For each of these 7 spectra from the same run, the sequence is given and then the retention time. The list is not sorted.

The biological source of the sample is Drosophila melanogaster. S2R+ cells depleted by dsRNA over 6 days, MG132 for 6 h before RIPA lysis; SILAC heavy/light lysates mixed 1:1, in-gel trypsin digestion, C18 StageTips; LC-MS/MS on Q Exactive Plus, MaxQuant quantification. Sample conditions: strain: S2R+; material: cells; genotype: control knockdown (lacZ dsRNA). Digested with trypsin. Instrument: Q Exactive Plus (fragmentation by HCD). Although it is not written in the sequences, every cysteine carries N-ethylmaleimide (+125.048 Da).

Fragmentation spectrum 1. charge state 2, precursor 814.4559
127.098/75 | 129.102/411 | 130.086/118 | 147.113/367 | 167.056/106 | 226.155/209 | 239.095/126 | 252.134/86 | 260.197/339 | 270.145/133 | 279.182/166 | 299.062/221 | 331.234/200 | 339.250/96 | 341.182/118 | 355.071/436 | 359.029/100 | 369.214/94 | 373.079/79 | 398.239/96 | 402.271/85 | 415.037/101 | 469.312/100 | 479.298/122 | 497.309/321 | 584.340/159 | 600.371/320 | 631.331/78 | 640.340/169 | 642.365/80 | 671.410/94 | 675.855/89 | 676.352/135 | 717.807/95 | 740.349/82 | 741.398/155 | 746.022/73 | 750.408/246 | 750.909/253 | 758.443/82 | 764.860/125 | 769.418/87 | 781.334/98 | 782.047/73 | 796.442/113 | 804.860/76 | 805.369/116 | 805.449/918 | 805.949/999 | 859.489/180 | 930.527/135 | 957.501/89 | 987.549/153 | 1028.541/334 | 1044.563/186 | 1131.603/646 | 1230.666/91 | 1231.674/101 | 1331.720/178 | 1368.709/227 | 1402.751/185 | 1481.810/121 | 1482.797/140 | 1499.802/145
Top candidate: KPATVSGGATSAPTAALK
Conf.: 0.99
Ion assignments: y_1-H2O at 129.102 | y_1-NH3 at 130.086 | y_1 at 147.113 | b_2 at 226.155 | int PAT-H2O at 252.134 | y_2 at 260.197 | int PAT at 270.145 | b_3-H2O at 279.182 | y_3 at 331.234 | int APTA at 341.182 | int PATV at 369.214 | b_4 at 398.239 | y_4 at 402.271 | a_5 at 469.312 | b_5-H2O at 479.298 | b_5 at 497.309 | b_6 at 584.340 | y_6 at 600.371 | b_15-H2O^2 at 640.340 | y_7 at 671.410 | b_16-H2O^2 at 675.855 | b_16-NH3^2 at 676.352 | b_17^2 at 741.398 | y_17^2 at 750.408 | y_17^2 isotope at 750.909 | y_8 at 758.443 | b_9 at 769.418 | prec-H2O^2 at 805.449 | prec-NH3^2 at 805.949 | y_9 at 859.489 | y_10 at 930.527 | b_11 at 957.501 | y_11 at 987.549 | b_12 at 1028.541 | y_12 at 1044.563 | y_13 at 1131.603 | y_14 at 1230.666 | y_14 isotope at 1231.674 | y_15 at 1331.720 | b_16 at 1368.709 | y_16 at 1402.751 | b_17 at 1481.810 | y_17 at 1499.802
tR = 66.1 min

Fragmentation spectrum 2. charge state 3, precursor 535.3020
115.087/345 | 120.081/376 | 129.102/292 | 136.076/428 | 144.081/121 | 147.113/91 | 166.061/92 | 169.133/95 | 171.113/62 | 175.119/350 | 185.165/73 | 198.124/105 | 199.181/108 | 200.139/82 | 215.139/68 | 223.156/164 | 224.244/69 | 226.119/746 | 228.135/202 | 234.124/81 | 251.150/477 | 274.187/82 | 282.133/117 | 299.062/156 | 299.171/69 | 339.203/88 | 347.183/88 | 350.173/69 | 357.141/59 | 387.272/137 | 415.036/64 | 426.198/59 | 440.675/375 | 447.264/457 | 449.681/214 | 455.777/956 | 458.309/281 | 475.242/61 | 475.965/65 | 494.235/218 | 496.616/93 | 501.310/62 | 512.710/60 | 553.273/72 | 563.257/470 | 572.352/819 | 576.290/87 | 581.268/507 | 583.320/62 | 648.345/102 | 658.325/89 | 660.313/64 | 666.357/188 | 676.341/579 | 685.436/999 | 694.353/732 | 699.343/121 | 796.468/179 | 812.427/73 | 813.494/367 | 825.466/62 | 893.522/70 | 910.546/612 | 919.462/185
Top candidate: HLNESLPQLNALVR
Conf.: 0.99
Ion assignments: y_1 at 175.119 | int PQ-CO at 198.124 | int LN-CO at 200.139 | a_2 at 223.156 | int PQ at 226.119 | int LN at 228.135 | b_2 at 251.150 | y_2 at 274.187 | b_5-H2O^2 at 282.133 | int LNA at 299.171 | int LPQ at 339.203 | b_3-H2O at 347.183 | y_3 at 387.272 | y_8-NH3^2 at 447.264 | y_8^2 at 455.777 | y_4 at 458.309 | b_4 at 494.235 | a_5 at 553.273 | b_5-H2O at 563.257 | y_5 at 572.352 | b_5 at 581.268 | a_6 at 666.357 | b_6-H2O at 676.341 | y_6 at 685.436 | b_6 at 694.353 | y_7-NH3 at 796.468 | y_7 at 813.494 | y_8-NH3 at 893.522 | y_8 at 910.546 | b_8 at 919.462
tR = 146.7 min

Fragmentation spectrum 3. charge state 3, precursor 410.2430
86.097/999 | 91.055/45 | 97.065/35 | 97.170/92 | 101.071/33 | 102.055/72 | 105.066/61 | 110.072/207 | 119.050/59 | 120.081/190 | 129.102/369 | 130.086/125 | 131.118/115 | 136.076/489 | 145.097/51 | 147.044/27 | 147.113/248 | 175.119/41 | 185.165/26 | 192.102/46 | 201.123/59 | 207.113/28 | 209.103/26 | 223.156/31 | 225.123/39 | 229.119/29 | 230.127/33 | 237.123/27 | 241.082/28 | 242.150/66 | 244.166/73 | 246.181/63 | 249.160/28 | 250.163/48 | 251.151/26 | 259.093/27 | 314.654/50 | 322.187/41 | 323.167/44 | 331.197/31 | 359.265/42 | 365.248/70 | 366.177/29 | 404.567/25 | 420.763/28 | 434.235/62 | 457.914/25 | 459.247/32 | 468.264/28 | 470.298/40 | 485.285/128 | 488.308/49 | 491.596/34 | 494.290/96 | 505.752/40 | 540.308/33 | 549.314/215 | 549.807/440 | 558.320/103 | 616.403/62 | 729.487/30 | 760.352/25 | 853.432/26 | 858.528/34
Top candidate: LQEELKELVK
Conf.: 0.99
Ion assignments: Imm-L/I at 86.097 | Imm-Q at 101.071 | Imm-E at 102.055 | y_1-H2O at 129.102 | y_1-NH3 at 130.086 | y_1 at 147.113 | b_2-NH3 at 225.123 | int EE-H2O at 241.082 | b_2 at 242.150 | y_2 at 246.181 | int EE at 259.093 | y_3 at 359.265 | y_6^2 at 365.248 | prec-NH3^3 at 404.567 | y_7-H2O^2 at 420.763 | y_4-H2O at 470.298 | y_8-H2O^2 at 485.285 | y_4 at 488.308 | y_8^2 at 494.290 | y_9-H2O^2 at 549.314 | y_9-NH3^2 at 549.807 | y_9^2 at 558.320 | y_5 at 616.403 | y_6 at 729.487 | b_7-NH3 at 853.432 | y_7 at 858.528
tR = 102.5 min

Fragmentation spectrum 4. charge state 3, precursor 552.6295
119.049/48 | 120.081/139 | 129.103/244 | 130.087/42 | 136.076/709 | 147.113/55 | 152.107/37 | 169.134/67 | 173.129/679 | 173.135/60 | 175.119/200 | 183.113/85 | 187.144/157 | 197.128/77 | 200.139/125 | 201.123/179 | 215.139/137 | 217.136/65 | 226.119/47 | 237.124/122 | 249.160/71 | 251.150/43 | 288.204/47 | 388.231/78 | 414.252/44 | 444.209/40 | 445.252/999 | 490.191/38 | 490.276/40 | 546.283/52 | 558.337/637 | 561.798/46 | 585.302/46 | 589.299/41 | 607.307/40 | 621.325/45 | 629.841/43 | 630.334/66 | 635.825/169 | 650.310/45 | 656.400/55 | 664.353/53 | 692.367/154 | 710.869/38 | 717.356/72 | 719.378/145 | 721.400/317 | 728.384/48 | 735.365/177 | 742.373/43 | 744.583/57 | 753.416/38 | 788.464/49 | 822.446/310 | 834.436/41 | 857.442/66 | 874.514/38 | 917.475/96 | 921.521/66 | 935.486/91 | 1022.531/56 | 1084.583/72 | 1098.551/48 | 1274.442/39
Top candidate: SLQDKYVTYLGNVR
Conf.: 0.99
Ion assignments: Imm-Y at 136.076 | a_2 at 173.129 | y_1 at 175.119 | b_2-H2O at 183.113 | b_2 at 201.123 | y_3 at 388.231 | b_4 at 444.209 | y_4 at 445.252 | y_5 at 558.337 | y_11^2 at 664.353 | b_6-H2O at 717.356 | y_12-H2O^2 at 719.378 | y_6 at 721.400 | y_12^2 at 728.384 | b_6 at 735.365 | y_7 at 822.446 | b_7 at 834.436 | b_8-H2O at 917.475 | y_8 at 921.521 | b_8 at 935.486 | y_9 at 1084.583 | b_9 at 1098.551
tR = 128.3 min

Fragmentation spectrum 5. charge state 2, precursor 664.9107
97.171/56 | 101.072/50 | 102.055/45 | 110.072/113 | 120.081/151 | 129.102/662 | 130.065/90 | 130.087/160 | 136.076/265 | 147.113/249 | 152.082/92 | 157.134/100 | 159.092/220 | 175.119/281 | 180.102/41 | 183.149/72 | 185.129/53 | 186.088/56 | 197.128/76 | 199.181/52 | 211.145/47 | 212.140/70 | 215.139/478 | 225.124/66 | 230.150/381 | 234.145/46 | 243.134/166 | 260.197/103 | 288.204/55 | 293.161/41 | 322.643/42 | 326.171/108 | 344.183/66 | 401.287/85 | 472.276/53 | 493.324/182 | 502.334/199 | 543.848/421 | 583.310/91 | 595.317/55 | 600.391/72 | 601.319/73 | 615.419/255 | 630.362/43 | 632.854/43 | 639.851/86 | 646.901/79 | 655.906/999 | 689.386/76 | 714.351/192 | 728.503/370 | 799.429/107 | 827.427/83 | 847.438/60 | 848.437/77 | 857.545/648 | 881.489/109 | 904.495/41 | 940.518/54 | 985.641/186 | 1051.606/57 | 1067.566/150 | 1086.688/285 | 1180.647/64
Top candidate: EITKELLTIIR
Conf.: 0.99
Ion assignments: a_1 at 102.055 | y_1 at 175.119 | int TK-H2O at 212.140 | a_2 at 215.139 | b_2-H2O at 225.124 | int TK at 230.150 | b_2 at 243.134 | y_2 at 288.204 | b_3-H2O at 326.171 | b_3 at 344.183 | y_3 at 401.287 | b_4 at 472.276 | y_8^2 at 493.324 | y_4 at 502.334 | y_9^2 at 543.848 | b_5-H2O at 583.310 | y_10^2 at 600.391 | b_5 at 601.319 | y_5 at 615.419 | prec-H2O^2 at 655.906 | y_6 at 728.503 | y_7 at 857.545 | y_8 at 985.641 | y_9 at 1086.688
tR = 165.1 min

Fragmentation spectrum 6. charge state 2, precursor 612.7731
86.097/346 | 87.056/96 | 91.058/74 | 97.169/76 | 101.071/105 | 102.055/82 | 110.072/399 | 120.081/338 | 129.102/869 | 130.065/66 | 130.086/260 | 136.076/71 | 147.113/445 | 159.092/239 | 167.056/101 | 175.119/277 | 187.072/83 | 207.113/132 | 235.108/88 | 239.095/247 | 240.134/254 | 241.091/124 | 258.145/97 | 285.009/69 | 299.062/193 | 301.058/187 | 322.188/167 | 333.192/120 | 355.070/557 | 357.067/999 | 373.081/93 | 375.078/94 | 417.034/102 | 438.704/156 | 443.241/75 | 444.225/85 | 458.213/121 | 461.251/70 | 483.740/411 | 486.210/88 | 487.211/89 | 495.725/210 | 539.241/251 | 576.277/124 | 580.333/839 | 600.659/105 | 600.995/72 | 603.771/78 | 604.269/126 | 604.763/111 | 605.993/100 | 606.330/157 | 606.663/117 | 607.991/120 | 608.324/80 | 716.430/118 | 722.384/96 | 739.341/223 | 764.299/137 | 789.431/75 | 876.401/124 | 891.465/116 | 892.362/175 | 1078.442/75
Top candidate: FSNHYDQWK
Conf.: 0.99
Ion assignments: Imm-N at 87.056 | Imm-Q at 101.071 | Imm-H at 110.072 | Imm-F at 120.081 | y_1-H2O at 129.102 | y_1-NH3 at 130.086 | Imm-Y at 136.076 | y_1 at 147.113 | Imm-W at 159.092 | a_2 at 207.113 | b_2 at 235.108 | y_2 at 333.192 | y_6^2 at 438.704 | y_3-H2O at 443.241 | y_3-NH3 at 444.225 | a_4 at 458.213 | y_3 at 461.251 | b_4 at 486.210 | y_7-NH3^2 at 487.211 | y_7^2 at 495.725 | y_8^2 at 539.241 | y_4 at 576.277 | prec-H2O^2 at 603.771 | y_5 at 739.341 | b_6 at 764.299 | y_6 at 876.401 | b_7 at 892.362 | b_8 at 1078.442
tR = 71.0 min

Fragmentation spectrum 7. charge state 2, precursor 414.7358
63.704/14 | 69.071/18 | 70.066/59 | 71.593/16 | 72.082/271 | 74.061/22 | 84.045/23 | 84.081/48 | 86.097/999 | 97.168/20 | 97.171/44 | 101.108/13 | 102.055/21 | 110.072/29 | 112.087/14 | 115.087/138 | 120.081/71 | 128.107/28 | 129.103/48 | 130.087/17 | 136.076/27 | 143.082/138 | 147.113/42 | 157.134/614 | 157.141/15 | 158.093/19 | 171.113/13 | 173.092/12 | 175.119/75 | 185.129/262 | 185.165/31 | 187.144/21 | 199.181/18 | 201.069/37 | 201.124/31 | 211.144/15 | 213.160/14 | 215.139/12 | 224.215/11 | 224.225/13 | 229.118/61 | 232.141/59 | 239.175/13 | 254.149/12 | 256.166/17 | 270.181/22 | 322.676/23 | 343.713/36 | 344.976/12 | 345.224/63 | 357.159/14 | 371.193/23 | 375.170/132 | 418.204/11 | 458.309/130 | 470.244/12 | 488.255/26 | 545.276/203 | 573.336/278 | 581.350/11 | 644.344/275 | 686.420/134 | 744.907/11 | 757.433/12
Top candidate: ALVGLCK
Conf.: 0.99
Ion assignments: Imm-V at 72.082 | Imm-K-NH3 at 84.081 | Imm-L/I at 86.097 | Imm-K at 101.108 | y_1-H2O at 129.103 | y_1-NH3 at 130.087 | y_1 at 147.113 | a_2 at 157.134 | int GL at 171.113 | b_2 at 185.129 | int LV-CO at 185.165 | int LV at 213.160 | int LVG at 270.181 | y_5^2 at 322.676 | y_2-H2O at 357.159 | y_2 at 375.170 | y_3-H2O at 470.244 | y_3 at 488.255 | y_4 at 545.276 | y_5 at 644.344 | y_6 at 757.433
Further peaks fit a co-eluting peptide: AAIDLLGR, charge 2, m/z 414.75; its peaks: b_2 at 143.082 | y_1 at 175.119 | y_2 at 232.141 | b_3 at 256.166 | y_3 at 345.224 | b_4 at 371.193 | y_4 at 458.309 | y_5 at 573.336 | y_6 at 686.420
tR = 114.2 min